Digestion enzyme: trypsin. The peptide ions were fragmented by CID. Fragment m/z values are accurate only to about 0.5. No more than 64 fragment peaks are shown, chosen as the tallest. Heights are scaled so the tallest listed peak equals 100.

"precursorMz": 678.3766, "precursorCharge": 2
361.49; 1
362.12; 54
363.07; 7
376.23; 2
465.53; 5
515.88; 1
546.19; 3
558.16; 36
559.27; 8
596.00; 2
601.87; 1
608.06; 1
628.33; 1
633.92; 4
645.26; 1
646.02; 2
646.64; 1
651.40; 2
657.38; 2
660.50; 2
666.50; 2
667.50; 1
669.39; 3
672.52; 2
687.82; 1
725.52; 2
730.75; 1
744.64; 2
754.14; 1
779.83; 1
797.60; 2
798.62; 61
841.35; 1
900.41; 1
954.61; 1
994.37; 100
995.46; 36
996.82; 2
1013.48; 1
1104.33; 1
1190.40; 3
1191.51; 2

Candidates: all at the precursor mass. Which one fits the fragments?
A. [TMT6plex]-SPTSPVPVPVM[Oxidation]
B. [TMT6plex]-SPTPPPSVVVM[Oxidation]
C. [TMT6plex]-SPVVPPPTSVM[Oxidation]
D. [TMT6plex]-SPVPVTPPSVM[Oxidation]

Best fit: A
Matched b and y ions: 9 for A, 3 for B, 2 for C and 2 for D.

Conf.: 98%
Fragment ions:
mz,ion
362.12,y3
558.16,y5
798.62,b6
994.37,b8
1190.40,b10
669.39,precursor-H2O²⁺
363.07,y3 isotope
559.27,y5 isotope
995.46,b8 isotope
1191.51,b10 isotope